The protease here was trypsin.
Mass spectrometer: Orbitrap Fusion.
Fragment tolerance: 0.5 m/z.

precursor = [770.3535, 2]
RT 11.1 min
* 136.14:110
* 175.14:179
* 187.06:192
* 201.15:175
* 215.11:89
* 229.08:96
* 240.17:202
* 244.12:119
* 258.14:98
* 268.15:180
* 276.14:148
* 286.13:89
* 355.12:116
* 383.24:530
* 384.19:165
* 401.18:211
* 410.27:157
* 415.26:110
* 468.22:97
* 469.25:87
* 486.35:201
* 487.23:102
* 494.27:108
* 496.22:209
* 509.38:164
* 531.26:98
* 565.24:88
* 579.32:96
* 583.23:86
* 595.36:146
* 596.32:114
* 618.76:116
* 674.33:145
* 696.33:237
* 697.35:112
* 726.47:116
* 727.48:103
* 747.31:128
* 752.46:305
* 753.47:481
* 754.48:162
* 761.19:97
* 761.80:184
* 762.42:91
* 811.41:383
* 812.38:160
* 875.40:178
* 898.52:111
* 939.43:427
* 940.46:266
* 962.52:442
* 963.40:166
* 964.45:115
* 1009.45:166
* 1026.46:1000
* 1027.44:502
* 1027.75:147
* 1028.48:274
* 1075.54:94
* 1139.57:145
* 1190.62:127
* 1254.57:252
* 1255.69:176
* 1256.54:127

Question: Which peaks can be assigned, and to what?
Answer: {"y9": 1026.46, "b4-H2O": 383.24, "y9 isotope": 1027.44, "y8": 939.43, "y7": 811.41, "y8 isotope": 940.46, "y11": 1254.57, "y6": 696.33, "b4": 401.18, "b5-H2O": 496.22, "a5": 486.35, "b2": 187.06, "b3-H2O": 268.15, "y1": 175.14, "y11 isotope": 1255.69, "y9-NH3": 1009.45, "b4-H2O isotope": 384.19, "y7 isotope": 812.38, "y2": 276.14, "y5": 595.36, "y10": 1139.57, "y6 isotope": 697.35, "y4": 494.27, "a3 or y2-H2O": 258.14, "b3": 286.13, "b6-H2O": 583.23}

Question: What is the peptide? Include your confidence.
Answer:
1. EGVDLSQDTTAM(ox)TR, very high, 99%

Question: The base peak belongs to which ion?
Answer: The signal at m/z 1026.46 is annotated y9: the last 9 residues (SQDTTAMTR), charge 1+.